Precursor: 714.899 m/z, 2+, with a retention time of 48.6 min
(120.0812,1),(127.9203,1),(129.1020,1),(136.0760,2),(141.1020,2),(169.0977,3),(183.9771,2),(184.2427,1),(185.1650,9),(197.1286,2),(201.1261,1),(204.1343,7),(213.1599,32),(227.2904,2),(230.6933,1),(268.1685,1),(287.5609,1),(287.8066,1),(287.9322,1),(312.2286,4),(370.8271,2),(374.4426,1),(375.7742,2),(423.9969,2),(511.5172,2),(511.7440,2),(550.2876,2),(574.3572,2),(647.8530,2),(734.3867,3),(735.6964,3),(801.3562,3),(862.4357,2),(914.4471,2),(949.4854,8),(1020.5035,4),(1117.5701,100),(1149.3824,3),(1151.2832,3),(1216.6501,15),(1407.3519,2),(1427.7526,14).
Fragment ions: 204.1343 -> y2 +KG; 574.3572 -> y6; 734.3867 -> y8 +CG; 949.4854 -> y10 +SQ; 1117.5701 -> y12 +PA; 213.1599 -> b2 +LV; 312.2286 -> b3 +V; 550.2876 -> y12-H2O 2+; 185.1650 -> a2; 141.1020 -> internal-PA-CO; 169.0977 -> internal-PA; 197.1286 -> internal-VP; 268.1685 -> internal-VPA
First choice: LVVPASQCGSLIGKG
Probability: 99%
PTMs: none | Calculated monoisotopic mass: 1427.7806 Da | Bond coverage: 6 of 14 | Measured neutral mass: 1427.783 Da | Order taken from the database: L1-V2, P4-A5, S6-Q7, C8-G9, S10-G13, K14-G15

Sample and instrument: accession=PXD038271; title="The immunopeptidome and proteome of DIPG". Derived from Homo sapiens. Sample details: strain: SU-DIPG38; material: cultured cells; health: diffuse intrinsic pontine glioma; medium: tumor stem medium; extract: HLA-A2 peptide pull-down (BB7.2); method: Q Exactive Plus, nanoLC-MS/MS DDA. Peptides analyzed as is, no protease digest.